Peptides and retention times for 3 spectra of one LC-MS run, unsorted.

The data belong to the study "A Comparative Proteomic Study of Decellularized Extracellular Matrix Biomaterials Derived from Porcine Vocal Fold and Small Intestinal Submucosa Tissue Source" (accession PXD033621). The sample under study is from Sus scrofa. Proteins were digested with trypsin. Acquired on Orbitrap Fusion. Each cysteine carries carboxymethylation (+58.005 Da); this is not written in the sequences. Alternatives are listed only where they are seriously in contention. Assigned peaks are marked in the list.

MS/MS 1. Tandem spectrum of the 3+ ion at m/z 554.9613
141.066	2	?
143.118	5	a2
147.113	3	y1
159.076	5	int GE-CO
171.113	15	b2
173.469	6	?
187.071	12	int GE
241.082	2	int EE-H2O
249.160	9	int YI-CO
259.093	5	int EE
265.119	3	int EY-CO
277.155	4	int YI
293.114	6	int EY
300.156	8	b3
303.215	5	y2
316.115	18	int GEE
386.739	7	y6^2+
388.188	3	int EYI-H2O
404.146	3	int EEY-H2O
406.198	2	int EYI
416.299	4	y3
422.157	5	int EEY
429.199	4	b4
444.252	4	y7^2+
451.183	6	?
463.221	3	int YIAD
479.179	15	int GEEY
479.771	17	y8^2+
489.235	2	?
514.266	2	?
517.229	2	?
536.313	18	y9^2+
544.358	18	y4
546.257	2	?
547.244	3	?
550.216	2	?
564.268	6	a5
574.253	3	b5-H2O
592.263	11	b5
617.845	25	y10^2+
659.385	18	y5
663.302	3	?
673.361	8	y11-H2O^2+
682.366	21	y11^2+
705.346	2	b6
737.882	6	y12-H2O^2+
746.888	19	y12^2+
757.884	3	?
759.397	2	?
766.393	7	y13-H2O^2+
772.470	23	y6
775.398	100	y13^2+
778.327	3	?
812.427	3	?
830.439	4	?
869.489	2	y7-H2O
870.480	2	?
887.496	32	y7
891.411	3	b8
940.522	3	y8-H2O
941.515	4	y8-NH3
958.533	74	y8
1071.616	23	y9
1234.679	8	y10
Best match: IGEEYIADLDQLRK
Probability: 99%
Alternative assignments: none
Eluted at 79.9 min

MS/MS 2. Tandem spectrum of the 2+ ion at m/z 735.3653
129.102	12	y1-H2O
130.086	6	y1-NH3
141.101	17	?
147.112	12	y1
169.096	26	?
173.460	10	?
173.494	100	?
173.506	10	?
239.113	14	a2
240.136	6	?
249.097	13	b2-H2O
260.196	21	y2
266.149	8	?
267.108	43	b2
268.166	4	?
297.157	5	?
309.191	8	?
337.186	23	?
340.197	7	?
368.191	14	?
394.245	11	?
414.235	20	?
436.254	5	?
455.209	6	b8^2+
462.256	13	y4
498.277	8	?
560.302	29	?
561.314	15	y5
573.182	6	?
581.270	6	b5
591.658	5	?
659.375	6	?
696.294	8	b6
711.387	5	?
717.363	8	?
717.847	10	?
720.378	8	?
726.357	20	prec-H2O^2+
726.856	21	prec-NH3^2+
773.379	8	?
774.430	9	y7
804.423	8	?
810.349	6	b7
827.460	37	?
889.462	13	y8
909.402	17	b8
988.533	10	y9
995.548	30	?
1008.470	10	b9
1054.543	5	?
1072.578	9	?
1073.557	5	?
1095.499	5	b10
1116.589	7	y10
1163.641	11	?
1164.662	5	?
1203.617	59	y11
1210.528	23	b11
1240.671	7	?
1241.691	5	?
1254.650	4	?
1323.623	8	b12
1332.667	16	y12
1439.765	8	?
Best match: HESQVDNVVSDLK
Probability: 99%
Alternative assignments: none
Eluted at 39.5 min

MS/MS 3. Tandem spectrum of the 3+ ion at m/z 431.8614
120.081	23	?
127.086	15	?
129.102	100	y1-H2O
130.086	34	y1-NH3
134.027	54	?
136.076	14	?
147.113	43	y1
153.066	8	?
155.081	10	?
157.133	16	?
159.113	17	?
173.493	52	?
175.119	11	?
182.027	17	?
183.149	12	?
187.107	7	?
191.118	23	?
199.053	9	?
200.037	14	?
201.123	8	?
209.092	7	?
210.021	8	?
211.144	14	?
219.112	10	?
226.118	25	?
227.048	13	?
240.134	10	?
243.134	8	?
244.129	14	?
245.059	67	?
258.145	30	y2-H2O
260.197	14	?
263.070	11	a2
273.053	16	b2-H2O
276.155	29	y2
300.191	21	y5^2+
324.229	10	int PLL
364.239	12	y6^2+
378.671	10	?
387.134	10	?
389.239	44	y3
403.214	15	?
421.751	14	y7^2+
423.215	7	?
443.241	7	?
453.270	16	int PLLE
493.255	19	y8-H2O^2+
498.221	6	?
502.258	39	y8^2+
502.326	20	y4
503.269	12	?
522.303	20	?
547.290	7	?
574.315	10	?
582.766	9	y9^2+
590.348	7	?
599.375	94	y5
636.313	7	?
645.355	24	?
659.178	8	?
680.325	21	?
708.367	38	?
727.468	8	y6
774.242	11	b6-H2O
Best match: ECCDKPLLEK
Probability: 99%
Alternative assignments: none
Eluted at 28.3 min